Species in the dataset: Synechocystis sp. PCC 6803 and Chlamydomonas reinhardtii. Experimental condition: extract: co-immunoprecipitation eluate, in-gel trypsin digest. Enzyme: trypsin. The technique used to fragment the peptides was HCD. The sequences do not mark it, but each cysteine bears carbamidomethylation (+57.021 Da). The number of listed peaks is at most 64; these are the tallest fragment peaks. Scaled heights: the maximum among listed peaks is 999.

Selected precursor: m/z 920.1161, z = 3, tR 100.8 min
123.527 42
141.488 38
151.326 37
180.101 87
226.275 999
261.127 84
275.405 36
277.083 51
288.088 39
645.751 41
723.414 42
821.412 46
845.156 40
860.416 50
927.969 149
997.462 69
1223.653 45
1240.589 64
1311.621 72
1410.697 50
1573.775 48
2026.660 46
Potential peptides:
  IM[Oxidation]EESGQLPLAYVAAATHGLAEDAER (0.90)
Formula: C118H188N32O42S
Calculated monoisotopic mass: 2757.3280 Da
Error: -0.5 ppm
Species: Chlamydomonas reinhardtii
Neutral mass: 2757.326 Da
Residues the ladder does not order: I1-M2, E3-L8, P9-A11, A15-T17, G19-R26
Fragment annotation: 860.416 y8, 997.462 y9, 1240.589 y12, 1311.621 y13, 1410.697 y14, 1573.775 y15, 927.969 y18++, 261.127 b2